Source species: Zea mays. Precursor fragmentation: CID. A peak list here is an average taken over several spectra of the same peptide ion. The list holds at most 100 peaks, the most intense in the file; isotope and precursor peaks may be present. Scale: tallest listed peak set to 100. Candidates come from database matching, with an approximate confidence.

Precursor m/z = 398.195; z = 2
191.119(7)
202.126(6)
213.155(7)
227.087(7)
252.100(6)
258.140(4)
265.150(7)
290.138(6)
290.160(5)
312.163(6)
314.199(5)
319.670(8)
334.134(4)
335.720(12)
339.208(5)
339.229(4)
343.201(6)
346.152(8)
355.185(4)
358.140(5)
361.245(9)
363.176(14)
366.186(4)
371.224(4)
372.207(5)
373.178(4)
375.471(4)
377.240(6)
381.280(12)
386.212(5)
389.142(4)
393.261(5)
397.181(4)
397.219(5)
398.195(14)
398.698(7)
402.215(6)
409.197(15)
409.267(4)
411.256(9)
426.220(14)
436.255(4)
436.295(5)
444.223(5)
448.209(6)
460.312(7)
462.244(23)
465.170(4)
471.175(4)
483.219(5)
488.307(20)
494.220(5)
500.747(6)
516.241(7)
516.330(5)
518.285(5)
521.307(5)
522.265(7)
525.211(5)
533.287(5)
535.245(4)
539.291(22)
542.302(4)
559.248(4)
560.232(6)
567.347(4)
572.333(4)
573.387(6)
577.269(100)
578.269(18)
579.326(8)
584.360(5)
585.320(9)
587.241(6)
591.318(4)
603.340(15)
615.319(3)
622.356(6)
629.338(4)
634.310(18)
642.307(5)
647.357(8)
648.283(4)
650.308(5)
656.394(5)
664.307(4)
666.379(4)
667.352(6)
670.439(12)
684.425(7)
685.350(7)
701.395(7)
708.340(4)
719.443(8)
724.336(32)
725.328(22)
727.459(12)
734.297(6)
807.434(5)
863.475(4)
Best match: AFDVMGR
Confidence: almost certain, 98%
Matched intensity: 29%; Order taken from the database: M5-R7
Ion assignments: {"363.18": "y3", "462.24": "y4", "577.27": "y5", "724.34": "y6", "334.13": "b3", "346.15": "y3-NH3", "398.20": "precursor++", "398.70": "precursor++ isotope", "578.27": "y5 isotope", "725.33": "y6 isotope"}